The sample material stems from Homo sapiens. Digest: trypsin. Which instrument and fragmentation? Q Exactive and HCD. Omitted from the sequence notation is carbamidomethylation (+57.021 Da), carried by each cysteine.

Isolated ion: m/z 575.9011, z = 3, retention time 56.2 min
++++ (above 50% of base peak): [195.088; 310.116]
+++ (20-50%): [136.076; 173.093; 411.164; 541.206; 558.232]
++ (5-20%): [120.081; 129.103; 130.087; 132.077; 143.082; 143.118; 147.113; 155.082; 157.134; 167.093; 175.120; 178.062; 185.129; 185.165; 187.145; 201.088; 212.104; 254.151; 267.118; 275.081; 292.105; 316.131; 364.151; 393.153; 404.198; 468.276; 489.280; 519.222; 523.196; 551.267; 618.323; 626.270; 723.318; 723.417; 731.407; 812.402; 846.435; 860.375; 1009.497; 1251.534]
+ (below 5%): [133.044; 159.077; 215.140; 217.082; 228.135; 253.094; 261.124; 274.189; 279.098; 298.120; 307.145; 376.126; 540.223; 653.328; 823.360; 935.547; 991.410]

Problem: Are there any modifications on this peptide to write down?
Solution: Modifications to report: none.

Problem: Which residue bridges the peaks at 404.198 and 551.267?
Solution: The residue mass of phenylalanine (F) is 147.068, which matches the gap of 147.069.

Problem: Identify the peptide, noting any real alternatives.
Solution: AENCPYMHGDFPCK (0.99)

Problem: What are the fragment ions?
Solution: 147.113 [y1], 307.145 [y2], 404.198 [y3], 551.267 [y4], 723.318 [y6], 860.375 [y7], 991.410 [y8], 1251.534 [y10], 626.270 [y10++], 201.088 [b2], 129.103 [y1-H2O], 130.087 [y1-NH3], 173.093 [a2], 310.116 [int(HGD)], 120.081 [F immonium], 133.044 [C(cam) immonium], 136.076 [Y immonium]

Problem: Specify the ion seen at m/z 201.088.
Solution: Assignment for m/z 201.088: b2, i.e. the first 2 residues (AE), charge 1+.

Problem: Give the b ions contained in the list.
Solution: b2.